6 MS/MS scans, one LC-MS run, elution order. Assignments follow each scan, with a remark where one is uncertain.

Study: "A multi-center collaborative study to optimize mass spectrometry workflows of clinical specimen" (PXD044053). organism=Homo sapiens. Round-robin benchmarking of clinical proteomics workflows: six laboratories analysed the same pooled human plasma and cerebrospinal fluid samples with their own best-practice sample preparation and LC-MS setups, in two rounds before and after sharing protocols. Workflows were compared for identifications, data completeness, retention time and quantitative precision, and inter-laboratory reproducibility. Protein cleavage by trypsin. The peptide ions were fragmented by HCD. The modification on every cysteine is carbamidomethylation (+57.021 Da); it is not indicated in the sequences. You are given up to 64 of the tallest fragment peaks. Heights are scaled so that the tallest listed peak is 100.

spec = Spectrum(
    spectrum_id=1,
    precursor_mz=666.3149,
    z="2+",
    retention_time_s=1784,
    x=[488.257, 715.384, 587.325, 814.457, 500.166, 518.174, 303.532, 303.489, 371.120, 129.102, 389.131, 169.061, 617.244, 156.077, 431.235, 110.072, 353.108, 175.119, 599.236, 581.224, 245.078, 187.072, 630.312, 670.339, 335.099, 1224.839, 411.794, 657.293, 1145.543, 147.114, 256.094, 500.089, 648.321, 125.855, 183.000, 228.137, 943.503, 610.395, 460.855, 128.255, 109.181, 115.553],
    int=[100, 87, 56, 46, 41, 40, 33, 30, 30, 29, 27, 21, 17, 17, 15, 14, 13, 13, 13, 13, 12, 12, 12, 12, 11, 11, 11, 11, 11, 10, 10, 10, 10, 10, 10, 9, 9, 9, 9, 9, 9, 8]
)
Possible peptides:
1. [Acetyl]-SGSDEVQVGQQR (probable)
Calculated mass: 1330.6113 Da
Precursor mass error: +2.9 ppm
Matched intensity: 64%
Neutral mass: 1330.615 Da
Fragment annotation:
169.061,b2-H2O
175.119,y1
187.072,b2
245.078,int(DE)
256.094,b3-H2O
371.120,b4-H2O
389.131,b4
431.235,y3
488.257,y4
500.166,b5-H2O
518.174,b5
587.325,y5
599.236,b6-H2O
617.244,b6
715.384,y6
814.457,y7
943.503,y8
1145.543,y10

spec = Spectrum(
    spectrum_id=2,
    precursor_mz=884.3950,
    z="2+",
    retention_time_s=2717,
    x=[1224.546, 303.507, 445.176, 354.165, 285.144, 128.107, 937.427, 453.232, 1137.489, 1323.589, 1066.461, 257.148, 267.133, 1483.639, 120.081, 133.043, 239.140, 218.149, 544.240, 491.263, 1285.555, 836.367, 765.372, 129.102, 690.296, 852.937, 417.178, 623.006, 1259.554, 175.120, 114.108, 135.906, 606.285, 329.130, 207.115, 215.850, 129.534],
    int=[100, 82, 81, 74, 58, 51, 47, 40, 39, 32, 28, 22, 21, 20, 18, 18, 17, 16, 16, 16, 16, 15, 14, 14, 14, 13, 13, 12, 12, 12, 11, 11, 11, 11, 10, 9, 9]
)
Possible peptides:
1. [Acetyl]-IECVSAETTEDCIAK (favoured)
Neutral mass: 1766.775 Da
Fragment annotation:
128.107,a1
129.102,y1-H2O
133.043,immonium C(cam)
218.149,y2
257.148,a2
267.133,b2-H2O
285.144,b2
417.178,a3
445.176,b3
491.263,y4
544.240,b4
606.285,y5
836.367,y7
937.427,y8
1066.461,y9
1137.489,y10
1224.546,y11
1323.589,y12
1483.639,y13

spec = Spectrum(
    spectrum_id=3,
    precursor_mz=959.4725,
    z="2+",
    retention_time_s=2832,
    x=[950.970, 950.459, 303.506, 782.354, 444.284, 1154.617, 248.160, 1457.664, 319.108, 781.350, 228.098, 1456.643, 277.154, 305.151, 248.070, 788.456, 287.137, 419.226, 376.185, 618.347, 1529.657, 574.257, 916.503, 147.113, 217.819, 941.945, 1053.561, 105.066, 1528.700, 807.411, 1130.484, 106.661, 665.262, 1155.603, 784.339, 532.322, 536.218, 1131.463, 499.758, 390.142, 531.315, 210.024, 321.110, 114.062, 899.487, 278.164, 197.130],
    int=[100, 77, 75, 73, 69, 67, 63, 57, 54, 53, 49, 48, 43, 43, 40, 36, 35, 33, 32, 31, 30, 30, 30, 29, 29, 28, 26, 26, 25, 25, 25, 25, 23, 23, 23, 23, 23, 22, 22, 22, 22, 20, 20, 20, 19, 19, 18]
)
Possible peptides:
1. [Acetyl]-VYACEVTHQGLSSPVTK (probable)
Calculated mass: 1916.9302 Da
Precursor mass error: +0.1 ppm
Matched intensity: 55%
Neutral mass: 1916.930 Da
Fragment annotation:
147.113,y1
197.130,int(PV)
248.160,y2
277.154,a2
287.137,b2-H2O
305.151,b2
376.185,b3
444.284,y4
531.315,y5
536.218,b4
618.347,y6
665.262,b5
788.456,y8
807.411,y15++
899.487,y9-NH3
916.503,y9
950.459,parent-H2O++
950.970,parent-NH3++
1053.561,y10
1130.484,b9
1154.617,y11
1456.643,b13-H2O
1457.664,b13-NH3

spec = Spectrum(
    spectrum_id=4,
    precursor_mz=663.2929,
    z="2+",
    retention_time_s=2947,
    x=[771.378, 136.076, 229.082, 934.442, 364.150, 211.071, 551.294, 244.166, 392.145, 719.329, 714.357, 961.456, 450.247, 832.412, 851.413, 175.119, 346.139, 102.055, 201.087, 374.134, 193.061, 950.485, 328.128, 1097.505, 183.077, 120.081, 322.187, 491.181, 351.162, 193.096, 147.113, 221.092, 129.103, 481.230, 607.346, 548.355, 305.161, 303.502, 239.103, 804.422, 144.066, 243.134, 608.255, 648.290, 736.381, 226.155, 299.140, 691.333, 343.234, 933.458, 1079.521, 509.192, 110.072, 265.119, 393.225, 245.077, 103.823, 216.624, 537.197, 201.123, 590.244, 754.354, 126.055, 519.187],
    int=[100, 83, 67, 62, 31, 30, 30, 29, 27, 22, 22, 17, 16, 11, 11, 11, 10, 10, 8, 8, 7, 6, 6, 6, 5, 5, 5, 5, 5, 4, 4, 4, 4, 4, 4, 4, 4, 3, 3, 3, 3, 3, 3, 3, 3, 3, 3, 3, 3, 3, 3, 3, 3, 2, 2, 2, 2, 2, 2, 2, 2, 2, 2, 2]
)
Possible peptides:
1. [Acetyl]-EGYYGYTGAFR (favoured)
Neutral mass: 1324.571 Da
Fragment annotation:
102.055,immonium E
120.081,immonium F
136.076,immonium Y
144.066,a1
175.119,y1
193.096,int(GY-CO)
201.087,a2
211.071,b2-H2O
221.092,int(GY)
229.082,b2
265.119,int(YT)
305.161,y2-NH3
322.187,y2
364.150,a3
374.134,b3-H2O
392.145,b3
393.225,y3
450.247,y4
537.197,b4-H2O
551.294,y5
714.357,y6
754.354,y7-NH3
771.378,y7
934.442,y8
1097.505,y9

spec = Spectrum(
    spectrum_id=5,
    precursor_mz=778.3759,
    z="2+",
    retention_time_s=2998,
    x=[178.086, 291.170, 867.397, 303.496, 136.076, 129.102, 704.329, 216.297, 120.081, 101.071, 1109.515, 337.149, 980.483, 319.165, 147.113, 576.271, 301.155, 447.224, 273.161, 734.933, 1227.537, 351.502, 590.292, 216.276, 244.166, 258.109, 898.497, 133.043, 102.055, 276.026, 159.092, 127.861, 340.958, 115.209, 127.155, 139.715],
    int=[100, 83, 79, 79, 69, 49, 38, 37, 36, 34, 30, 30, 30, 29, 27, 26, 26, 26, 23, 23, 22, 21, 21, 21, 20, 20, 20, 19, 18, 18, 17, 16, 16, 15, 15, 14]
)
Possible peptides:
1. [Acetyl]-YLQEIYNSNNQK (probable)
Calculated mass: 1554.7314 Da
Precursor mass error: +3.7 ppm
Matched intensity: 60%
Neutral mass: 1554.737 Da
Fragment annotation:
101.071,immonium Q
102.055,immonium E
129.102,y1-H2O
136.076,immonium Y
147.113,y1
178.086,a1
258.109,int(QE)
291.170,a2
301.155,b2-H2O
319.165,b2
447.224,b3
576.271,b4
590.292,y5
704.329,y6
867.397,y7
980.483,y8
1109.515,y9

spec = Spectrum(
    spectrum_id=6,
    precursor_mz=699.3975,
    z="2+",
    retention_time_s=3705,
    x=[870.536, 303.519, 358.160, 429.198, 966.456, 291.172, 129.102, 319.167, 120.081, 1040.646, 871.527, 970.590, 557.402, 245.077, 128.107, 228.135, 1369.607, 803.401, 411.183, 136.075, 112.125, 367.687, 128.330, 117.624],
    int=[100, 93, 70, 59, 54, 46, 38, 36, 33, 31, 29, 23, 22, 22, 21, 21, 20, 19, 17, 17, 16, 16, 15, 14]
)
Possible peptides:
1. [Acetyl]-SDLAVPSELALLK (outside chance)
Neutral mass: 1396.780 Da
Fragment annotation:
129.102,y1-H2O
245.077,b2
358.160,b3
411.183,b4-H2O
429.198,b4
557.402,y5
870.536,y8
1040.646,y10